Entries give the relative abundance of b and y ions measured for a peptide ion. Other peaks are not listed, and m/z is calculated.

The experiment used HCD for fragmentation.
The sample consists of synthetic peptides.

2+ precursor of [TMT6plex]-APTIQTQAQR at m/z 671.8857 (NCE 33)
[175.119, 17%] [y1]
[301.207, 72%] [b1]
[303.178, 6%] [y2]
[374.215, 2%] [y3]
[398.260, 1%] [b2]
[499.308, 6%] [b3]
[502.273, 1%] [y4]
[521.786, 10%] [y9++]
[603.321, 4%] [y5]
[612.392, 11%] [b4]
[731.379, 7%] [y6]
[740.450, 13%] [b5]
[841.498, 6%] [b6]
[844.464, 7%] [y7]
[945.511, 4%] [y8]
[969.557, 8%] [b7]
[1040.594, 6%] [b8]
[1042.564, 100%] [y9]
[1168.652, 7%] [b9]

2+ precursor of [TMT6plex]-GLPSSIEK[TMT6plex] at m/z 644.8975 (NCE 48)
[287.192, 100%] [b1]
[376.276, 25%] [y1]
[400.276, 34%] [b2]
[497.328, 1%] [b3]
[505.318, 12%] [y2]
[584.361, 4%] [b4]
[618.402, 4%] [y3]
[671.393, 6%] [b5]
[705.434, 4%] [y4]
[784.477, 1%] [b6]
[792.466, 3%] [y5]
[889.519, 7%] [y6]
[913.519, 1%] [b7]

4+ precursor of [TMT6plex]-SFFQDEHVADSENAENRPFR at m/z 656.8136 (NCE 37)
[175.119, 16%] [y1]
[317.202, 6%] [b1]
[345.196, 21%] [y5++]
[419.240, 16%] [y3]
[445.236, 3%] [y7++]
[464.271, 23%] [b2]
[502.257, 13%] [y8++]
[547.929, 12%] [y14+++]
[560.767, 35%] [b7++]
[590.943, 3%] [y15+++]
[610.294, 68%] [y10++]
[611.339, 20%] [b3]
[645.819, 4%] [b9++]
[667.808, 20%] [y11++]
[689.384, 4%] [y5]
[703.326, 100%] [y12++]
[739.398, 8%] [b4]
[746.849, 2%] [b11++]
[752.861, 66%] [y13++]
[811.370, 3%] [b12++]
[821.390, 12%] [y14++]
[854.425, 49%] [b5]
[885.911, 3%] [y15++]
[903.910, 1%] [b14++]
[983.467, 41%] [b6]
[1120.526, 2%] [b7]
[1219.581, 1%] [y10]

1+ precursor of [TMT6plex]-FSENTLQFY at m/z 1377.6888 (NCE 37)
[377.239, 41%] [b1]
[464.271, 34%] [b2]
[593.313, 57%] [b3]
[707.356, 100%] [b4]
[808.404, 86%] [b5]
[921.488, 35%] [b6]
[1049.547, 29%] [b7]
[1196.615, 3%] [b8]

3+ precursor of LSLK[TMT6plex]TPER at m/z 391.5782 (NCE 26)
[175.119, 25%] [y1]
[201.123, 13%] [b2]
[304.162, 2%] [y2]
[336.236, 4%] [b4++]
[401.214, 37%] [y3]
[430.264, 33%] [y5++]
[486.806, 62%] [y6++]
[499.808, 2%] [b7++]
[502.262, 23%] [y4]
[530.322, 100%] [y7++]

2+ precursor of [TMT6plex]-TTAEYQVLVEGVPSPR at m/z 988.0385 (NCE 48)
[175.119, 28%] [y1]
[272.172, 32%] [y2]
[331.218, 45%] [b1]
[359.204, 5%] [y3]
[432.266, 41%] [b2]
[456.257, 36%] [y4]
[503.303, 39%] [b3]
[555.325, 4%] [y5]
[612.346, 33%] [y6]
[632.345, 100%] [b4]
[795.409, 38%] [b5]
[840.457, 5%] [y8]
[923.467, 51%] [b6]
[953.541, 5%] [y9]
[1022.536, 13%] [b7]
[1135.620, 4%] [b8]
[1343.732, 5%] [y12]

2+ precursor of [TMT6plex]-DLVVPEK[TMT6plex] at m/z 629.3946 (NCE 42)
[345.197, 100%] [b1]
[376.276, 46%] [y1]
[457.300, 4%] [y6++]
[458.281, 88%] [b2]
[505.318, 8%] [y2]
[557.350, 83%] [b3]
[602.371, 78%] [y3]
[656.418, 25%] [b4]
[701.440, 14%] [y4]
[800.508, 2%] [y5]
[913.592, 2%] [y6]

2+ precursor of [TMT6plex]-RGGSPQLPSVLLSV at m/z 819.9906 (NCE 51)
[118.086, 17%] [y1]
[205.118, 31%] [y2]
[386.271, 25%] [b1]
[443.293, 6%] [b2]
[463.274, 64%] [b7++]
[500.314, 8%] [b3]
[511.801, 22%] [b8++]
[555.317, 14%] [b9++]
[587.346, 19%] [b4]
[684.399, 33%] [b5]
[812.458, 100%] [b6]
[925.542, 22%] [b7]
[1109.626, 6%] [b9]

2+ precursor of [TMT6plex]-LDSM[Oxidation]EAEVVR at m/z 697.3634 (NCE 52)
[175.119, 100%] [y1]
[274.187, 11%] [y2]
[343.254, 27%] [b1]
[373.256, 24%] [y3]
[425.210, 1%] [y7++]
[458.281, 59%] [b2]
[502.298, 4%] [y4]
[545.313, 31%] [b3]
[573.336, 21%] [y5]
[692.349, 4%] [b4]
[702.378, 8%] [y6]
[821.391, 2%] [b5]

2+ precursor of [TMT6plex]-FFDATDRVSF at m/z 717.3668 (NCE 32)
[166.086, 6%] [y1]
[253.118, 16%] [y2]
[352.187, 1%] [y3]
[377.239, 25%] [b1]
[508.288, 49%] [y4]
[541.777, 42%] [b7++]
[591.311, 8%] [b8++]
[623.315, 4%] [y5]
[634.827, 19%] [b9++]
[639.334, 100%] [b3]
[710.371, 24%] [b4]
[724.362, 4%] [y6]
[795.400, 94%] [y7]
[811.419, 17%] [b5]
[910.427, 15%] [y8]
[926.446, 41%] [b6]
[1057.495, 32%] [y9]

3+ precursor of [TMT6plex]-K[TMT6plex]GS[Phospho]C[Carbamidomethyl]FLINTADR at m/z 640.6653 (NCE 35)
[175.119, 100%] [y1]
[290.146, 4%] [y2]
[294.218, 9%] [b1++]
[322.728, 12%] [b2++]
[361.183, 3%] [y3]
[406.228, 4%] [b3++]
[462.231, 8%] [y4]
[559.777, 12%] [b5++]
[576.274, 17%] [y5]
[616.319, 17%] [b6++]
[672.861, 7%] [b7++]
[689.358, 26%] [y6]
[729.883, 2%] [b8++]
[802.442, 19%] [y7]
[873.439, 3%] [b11++]
[949.510, 6%] [y8]
[1109.541, 7%] [y9]